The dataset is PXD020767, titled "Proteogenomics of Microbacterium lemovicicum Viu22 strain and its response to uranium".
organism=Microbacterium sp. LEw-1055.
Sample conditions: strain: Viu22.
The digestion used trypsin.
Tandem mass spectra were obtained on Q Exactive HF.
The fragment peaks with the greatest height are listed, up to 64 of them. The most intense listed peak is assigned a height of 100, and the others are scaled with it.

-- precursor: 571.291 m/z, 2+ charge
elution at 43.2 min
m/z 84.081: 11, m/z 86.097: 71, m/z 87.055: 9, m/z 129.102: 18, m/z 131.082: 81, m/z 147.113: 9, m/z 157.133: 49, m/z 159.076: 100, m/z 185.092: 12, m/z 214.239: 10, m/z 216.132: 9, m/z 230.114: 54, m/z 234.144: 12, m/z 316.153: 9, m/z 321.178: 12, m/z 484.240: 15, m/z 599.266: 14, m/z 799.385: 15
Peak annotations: y1+ = 147.113; y2+ = 234.144; y3+ = 321.178; y4+ = 484.240; y5+ = 599.266; y7+ = 799.385; b2+ = 159.076; b3+ = 230.114; y1-H2O+ = 129.102; y2-H2O+ = 216.132; a2+ = 131.082; internal-TVD = 316.153; immonium K-NH3 = 84.081; immonium L/I = 86.097
Putative peptide: SAAITVDYSSK
Posterior probability: 99%
Other contenders: none in contention
PTMs: none | Formula: C49H80N12O19 | Calculated mass: 1140.5663 Da | Intensity explained: 84% | Bond coverage: 8 of 10 | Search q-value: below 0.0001 | Measured neutral mass: 1140.567 Da | Residues whose order the peaks leave open: S1-A2, T5-V6